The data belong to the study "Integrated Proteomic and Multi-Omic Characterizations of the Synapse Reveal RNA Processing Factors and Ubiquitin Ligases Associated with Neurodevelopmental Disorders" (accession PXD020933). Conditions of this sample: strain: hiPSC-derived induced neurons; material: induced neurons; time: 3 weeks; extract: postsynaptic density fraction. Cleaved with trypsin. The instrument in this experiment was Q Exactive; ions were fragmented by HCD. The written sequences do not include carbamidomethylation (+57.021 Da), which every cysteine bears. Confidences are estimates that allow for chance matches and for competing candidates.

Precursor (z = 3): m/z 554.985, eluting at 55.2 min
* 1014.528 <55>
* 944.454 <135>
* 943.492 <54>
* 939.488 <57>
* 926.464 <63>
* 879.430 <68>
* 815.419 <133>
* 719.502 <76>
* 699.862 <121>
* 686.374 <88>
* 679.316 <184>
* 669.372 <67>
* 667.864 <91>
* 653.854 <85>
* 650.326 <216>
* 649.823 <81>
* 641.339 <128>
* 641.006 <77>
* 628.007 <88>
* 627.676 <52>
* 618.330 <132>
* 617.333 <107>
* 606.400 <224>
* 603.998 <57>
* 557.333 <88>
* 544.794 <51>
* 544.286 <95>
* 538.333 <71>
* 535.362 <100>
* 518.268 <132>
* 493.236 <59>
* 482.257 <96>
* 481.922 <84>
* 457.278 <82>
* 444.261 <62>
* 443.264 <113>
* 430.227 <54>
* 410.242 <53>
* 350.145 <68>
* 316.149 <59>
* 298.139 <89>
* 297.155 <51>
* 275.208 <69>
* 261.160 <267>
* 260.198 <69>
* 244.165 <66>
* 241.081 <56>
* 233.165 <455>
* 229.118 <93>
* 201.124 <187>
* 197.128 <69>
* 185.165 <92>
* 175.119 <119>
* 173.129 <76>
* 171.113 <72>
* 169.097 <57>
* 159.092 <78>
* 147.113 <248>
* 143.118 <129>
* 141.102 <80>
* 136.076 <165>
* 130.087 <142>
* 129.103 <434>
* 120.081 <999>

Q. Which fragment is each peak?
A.
y1 +K 147.113
y2 +K 275.208
y4 +FL 535.362
y5 +A 606.400
b5 557.333
b6 +Q[Deamidated] 686.374
b7 +E 815.419
b8 +E 944.454
y1-H2O 129.103
y1-NH3 130.087
int(VES-H2O) 298.139
int(VES) 316.149
F immonium 120.081

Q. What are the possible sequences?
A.
#1 KVESLQ[Deamidated]EEIAFLKK - 0.98

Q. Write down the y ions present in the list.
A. y1, y2, y4 and y5.

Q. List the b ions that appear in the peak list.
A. b5, b6, b7 and b8.